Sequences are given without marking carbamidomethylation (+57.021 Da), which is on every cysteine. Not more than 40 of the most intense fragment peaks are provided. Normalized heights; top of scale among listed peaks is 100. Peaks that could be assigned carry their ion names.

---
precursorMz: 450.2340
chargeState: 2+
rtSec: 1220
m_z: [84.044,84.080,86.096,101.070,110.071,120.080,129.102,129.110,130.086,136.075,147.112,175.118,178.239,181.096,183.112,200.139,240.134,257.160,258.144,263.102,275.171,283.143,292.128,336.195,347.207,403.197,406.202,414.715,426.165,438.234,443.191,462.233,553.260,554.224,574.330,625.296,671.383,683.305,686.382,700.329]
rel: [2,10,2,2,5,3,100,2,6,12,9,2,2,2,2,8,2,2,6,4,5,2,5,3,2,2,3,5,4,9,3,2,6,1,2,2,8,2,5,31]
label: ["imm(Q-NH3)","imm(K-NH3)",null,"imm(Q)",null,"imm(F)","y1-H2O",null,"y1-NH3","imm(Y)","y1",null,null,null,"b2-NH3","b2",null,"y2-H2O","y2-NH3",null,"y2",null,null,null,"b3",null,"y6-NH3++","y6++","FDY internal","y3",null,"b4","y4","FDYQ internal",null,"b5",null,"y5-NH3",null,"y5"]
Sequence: AKFDYQK (confidence 99%)
Modified residues: none; Formula: C42H62N10O12; Monoisotopic mass: 898.4549 Da; Mass error: -1.6 ppm; Matched intensity: 82%; Backbone bonds with an ion: 6 of 6; Species: Prevotella intermedia; Measured neutral mass: 898.453 Da; Peptide ends: one end was not made by the enzyme

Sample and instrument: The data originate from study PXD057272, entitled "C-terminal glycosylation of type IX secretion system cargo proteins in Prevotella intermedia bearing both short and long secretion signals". The sample was sourced from Prevotella intermedia ATCC 25611 = DSM 20706. Conditions of this sample: strain: ATCC 25611; medium: brain-heart infusion and tryptic soy broth with hemin, vitamin K and cysteine; time: 24 h growth. The digest was prepared with trypsin. Instrument: Orbitrap Fusion Lumos, HCD.